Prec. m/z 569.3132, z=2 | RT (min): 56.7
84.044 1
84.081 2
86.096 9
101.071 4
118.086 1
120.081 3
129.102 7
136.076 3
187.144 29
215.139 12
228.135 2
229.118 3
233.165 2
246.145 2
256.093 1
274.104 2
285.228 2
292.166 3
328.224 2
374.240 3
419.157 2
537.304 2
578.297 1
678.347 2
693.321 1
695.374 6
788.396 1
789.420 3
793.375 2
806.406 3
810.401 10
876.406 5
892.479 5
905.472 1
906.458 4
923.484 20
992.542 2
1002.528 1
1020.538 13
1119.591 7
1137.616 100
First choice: TLLDGTYKQV
Confidence in the match: 99%
Other candidates: none found
Theoretical neutral mass: 1136.6077 Da
Bond coverage: 7 of 9
Protein match: Protein PTHB1 (BBS9, Q3SYG4)
Residues: 697-706
Organism: Homo sapiens
Measured neutral mass: 1136.612 Da
Residues whose order the peaks leave open: T1-L2, G5-T6
Annotated peaks: 118.086 -> y1, 246.145 -> y2, 374.240 -> y3, 537.304 -> y4, 695.374 -> y6, 810.401 -> y7, 923.484 -> y8, 215.139 -> b2, 328.224 -> b3, 892.479 -> b8, 1020.538 -> b9, 228.135 -> y2-H2O, 229.118 -> y2-NH3, 678.347 -> y6-NH3, 793.375 -> y7-NH3, 905.472 -> y8-H2O, 906.458 -> y8-NH3, 1002.528 -> b9-H2O, 187.144 -> a2, 992.542 -> a9, 1137.616 -> p, 256.093 -> int(DGT-H2O), 274.104 -> int(DGT), 292.166 -> int(YK), 84.044 -> immonium Q-NH3, 84.081 -> immonium K-NH3, 86.096 -> immonium L/I, 101.071 -> immonium Q, 136.076 -> immonium Y

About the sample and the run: The biological source of the sample is Homo sapiens. Take into account that no protease digestion was applied to these peptides. Source instrument: Orbitrap Fusion.